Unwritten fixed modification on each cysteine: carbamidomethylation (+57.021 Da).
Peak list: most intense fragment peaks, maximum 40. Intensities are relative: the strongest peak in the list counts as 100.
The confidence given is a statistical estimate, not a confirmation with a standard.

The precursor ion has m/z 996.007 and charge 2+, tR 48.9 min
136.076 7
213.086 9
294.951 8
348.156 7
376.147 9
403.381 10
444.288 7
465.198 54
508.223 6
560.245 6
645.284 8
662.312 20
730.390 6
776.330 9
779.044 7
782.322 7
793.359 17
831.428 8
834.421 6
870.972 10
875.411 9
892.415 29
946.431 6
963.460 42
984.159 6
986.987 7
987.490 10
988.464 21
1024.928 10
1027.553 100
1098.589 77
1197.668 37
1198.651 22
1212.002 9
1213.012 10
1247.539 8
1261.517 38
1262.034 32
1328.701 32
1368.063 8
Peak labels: y4 at 444.288 | y7 +GND at 730.390 | y8 +T at 831.428 | y10 +PV at 1027.553 | y11 +A at 1098.589 | y12 +V at 1197.668 | y13 +M at 1328.701 | b6 at 662.312 | b7 +M at 793.359 | b8 +V at 892.415 | b9 +A at 963.460 | b6-NH3 at 645.284 | b7-NH3 at 776.330 | b8-NH3 at 875.411 | b9-NH3 at 946.431 | p-NH3^2 at 986.987 | int(NYMV) at 508.223 | immonium Y at 136.076 | p-NH3^2 M+1 at 987.490
Candidate sequences:
- PSSINYMVAPVTGNDVGIR picked at isotope +1, probability 0.90
Modifications: none | Formula: C86H140N24O28S | Theoretical neutral mass: 1988.9990 Da | Explained intensity: 60% | From protein: Syntenin-1 (SDCBP, O00560) | Organism: Homo sapiens | Precursor neutral mass: 1989.999 Da (M+1 peak) | Order taken from the database: P1-Y6, P10-V11, G13-D15, V16-R19

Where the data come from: Organism: Homo sapiens. Enzymatic digestion was performed using trypsin. Precursor fragmentation: HCD.